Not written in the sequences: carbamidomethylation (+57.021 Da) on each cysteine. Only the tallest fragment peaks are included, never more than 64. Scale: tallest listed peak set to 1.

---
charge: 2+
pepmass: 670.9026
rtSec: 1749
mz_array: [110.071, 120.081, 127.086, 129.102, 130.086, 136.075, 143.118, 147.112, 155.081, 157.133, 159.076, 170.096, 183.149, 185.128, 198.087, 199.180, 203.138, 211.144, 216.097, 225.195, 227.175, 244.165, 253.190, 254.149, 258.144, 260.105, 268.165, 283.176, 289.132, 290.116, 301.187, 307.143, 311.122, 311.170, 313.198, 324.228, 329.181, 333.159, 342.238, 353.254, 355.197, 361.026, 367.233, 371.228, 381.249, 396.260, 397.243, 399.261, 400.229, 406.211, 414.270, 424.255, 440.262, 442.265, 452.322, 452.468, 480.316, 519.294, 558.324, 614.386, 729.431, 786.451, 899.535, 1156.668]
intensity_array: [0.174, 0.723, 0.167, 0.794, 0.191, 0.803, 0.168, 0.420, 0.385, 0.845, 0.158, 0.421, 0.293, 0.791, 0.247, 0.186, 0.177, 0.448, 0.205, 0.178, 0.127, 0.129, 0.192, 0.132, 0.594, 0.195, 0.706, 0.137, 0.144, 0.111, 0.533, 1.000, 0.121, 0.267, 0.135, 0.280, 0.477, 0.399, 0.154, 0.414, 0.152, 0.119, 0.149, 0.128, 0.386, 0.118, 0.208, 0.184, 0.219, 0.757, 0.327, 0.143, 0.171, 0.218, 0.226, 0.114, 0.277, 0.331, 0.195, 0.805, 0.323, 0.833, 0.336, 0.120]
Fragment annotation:
- y1 +K, 147.112
- y2 +C, 307.143
- y3 +V, 406.211
- y4 +I, 519.294
- y6 +PL, 729.431
- y7 +G, 786.451
- y8 +I, 899.535
- y11 +SGL, 1156.668
- b2 +IA, 185.128
- b4 +SG, 329.181
- b5 +L, 442.265
- y1-H2O, 129.102
- y1-NH3, 130.086
- y2-H2O, 289.132
- y2-NH3, 290.116
- b3-H2O, 254.149
- b4-H2O, 311.170
- b5-H2O, 424.255
- a2, 157.133
- a3, 244.165
- a4, 301.187
- a5, 414.270
- internal ASG-H2O, 198.087
- internal ASG, 216.097
- internal SGL, 258.144
- internal IGP, 268.165
- internal PLI, 324.228
- internal SGLI, 371.228
- internal LIGP, 381.249
Proposed sequence: IASGLIGPLIVCK (prob. 0.99)
PTMs: only the fixed ones
Formula: C61H109N15O16S
Mass error: +0.7 ppm
Intensity explained: 56%
Bonds covered: 9 of 12
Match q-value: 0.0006
Source protein: Ceruloplasmin (CP, F6PQ46)
Location: 188-200
Protein's organism: Equus caballus
Observed mass: 1339.791 Da
Termini: one end was not made by the enzyme
Residues whose order the peaks leave open: I1-A2, S3-G4, P8-L9

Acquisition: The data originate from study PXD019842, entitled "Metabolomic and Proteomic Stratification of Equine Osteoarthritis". The sample is from Equus caballus. Sample details: material: synovial fluid; extract: ProteoMiner depleted. Enzyme used for proteolysis: trypsin. Acquisition instrument: Q Exactive.